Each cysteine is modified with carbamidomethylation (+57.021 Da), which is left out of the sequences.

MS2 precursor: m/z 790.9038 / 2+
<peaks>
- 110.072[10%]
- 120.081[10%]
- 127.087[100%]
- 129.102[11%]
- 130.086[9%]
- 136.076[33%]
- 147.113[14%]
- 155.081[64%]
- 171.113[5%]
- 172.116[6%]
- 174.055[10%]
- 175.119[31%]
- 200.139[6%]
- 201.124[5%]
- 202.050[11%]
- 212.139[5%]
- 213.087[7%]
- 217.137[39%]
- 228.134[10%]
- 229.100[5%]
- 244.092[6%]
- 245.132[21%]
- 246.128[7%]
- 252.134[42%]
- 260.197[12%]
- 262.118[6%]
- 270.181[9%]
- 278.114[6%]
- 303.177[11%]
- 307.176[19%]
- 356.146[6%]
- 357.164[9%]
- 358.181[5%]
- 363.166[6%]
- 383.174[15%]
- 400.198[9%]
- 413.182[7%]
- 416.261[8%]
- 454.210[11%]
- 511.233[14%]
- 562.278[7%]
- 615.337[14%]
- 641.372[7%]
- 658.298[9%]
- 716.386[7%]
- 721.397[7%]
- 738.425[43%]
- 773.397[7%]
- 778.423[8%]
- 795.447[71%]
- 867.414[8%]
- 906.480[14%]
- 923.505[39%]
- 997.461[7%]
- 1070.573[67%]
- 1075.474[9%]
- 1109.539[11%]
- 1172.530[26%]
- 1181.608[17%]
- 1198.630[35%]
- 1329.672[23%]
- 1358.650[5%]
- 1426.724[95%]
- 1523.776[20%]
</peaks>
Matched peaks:
175.119	y1
303.177	y2
416.261	y3
641.372	y5
738.425	y6
795.447	y7
923.505	y8
1070.573	y9
1198.630	y10
1329.672	y11
1426.724	y12
1523.776	y13
155.081	b2
252.134	b3
383.174	b4
511.233	b5
658.298	b6
721.397	y6-NH3
778.423	y7-NH3
906.480	y8-NH3
1181.608	y10-NH3
127.087	a2
229.100	internal PM
454.210	internal PPMQ
120.081	imm(F)
Peptide call: GPPMQFQGPPQLQR (0.99)
Mods: none
Calculated monoisotopic mass: 1579.7929 Da
Error: +0.1 ppm
Share of listed intensity explained: 65%
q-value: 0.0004
Source protein: Cleavage and polyadenylation specificity factor subunit 6 (LOC118270908, A0A9R0D6X3)
Residues: 280-293
Species: Spodoptera frugiperda
Measured neutral mass: 1579.793 Da

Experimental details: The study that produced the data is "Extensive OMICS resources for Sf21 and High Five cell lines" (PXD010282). Organisms in this study: Spodoptera frugiperda and Trichoplusia ni. Recorded for this sample: strain: Sf21; material: cells; extract: tryptic peptides, high pH reversed-phase prefractionated; method: MaxQuant Andromeda peak list, HCD FTMS. Proteolysis was carried out with trypsin. Fragment m/z values are singly charged equivalents where a charge could be assigned, and as recorded otherwise.